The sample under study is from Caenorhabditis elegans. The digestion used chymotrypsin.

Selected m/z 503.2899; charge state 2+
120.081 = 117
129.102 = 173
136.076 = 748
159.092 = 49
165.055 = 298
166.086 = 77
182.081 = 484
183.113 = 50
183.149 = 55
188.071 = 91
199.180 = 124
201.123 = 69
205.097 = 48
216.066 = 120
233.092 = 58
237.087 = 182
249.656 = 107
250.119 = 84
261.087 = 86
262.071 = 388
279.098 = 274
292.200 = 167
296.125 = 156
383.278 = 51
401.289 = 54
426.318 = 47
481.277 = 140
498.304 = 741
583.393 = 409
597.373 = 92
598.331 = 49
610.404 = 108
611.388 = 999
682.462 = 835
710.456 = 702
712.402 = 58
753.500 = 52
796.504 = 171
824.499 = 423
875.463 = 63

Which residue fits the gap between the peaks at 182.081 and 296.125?
The match is asparagine (N): gap 114.044, residue mass 114.043.

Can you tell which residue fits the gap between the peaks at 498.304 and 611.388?
Gap 113.084: leucine or isoleucine (L/I), residue mass 113.084.

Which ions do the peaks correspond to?
182.081 (y1 +Y), 296.125 (y2 +N), 383.278 (b3 +LLR), 498.304 (b4 +D), 249.656 (b4(2+)), 611.388 (b5 +I), 710.456 (b6 +V), 824.499 (b7 +N), 279.098 (y2-NH3), 875.463 (y7-NH3), 481.277 (b4-NH3), 199.180 (a2), 583.393 (a5), 682.462 (a6), 796.504 (a7), 136.076 (Y immonium)

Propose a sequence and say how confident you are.
LLRDIVNY (prob. 99%)

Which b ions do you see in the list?
b3, b4, b5, b6 and b7.

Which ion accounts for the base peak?
m/z 611.388 = b5; the first 5 residues (LLRDI), charge 1+.

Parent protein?
Iron-sulfur clusters transporter ABCB7, mitochondrial (abtm-1, G4SRS5), residues 120 to 127; the same sequence is also encoded elsewhere (other genes: 1).

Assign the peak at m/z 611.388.
The ion observed at m/z 611.388 is b5. It represents the first 5 residues (LLRDI), charge 1+.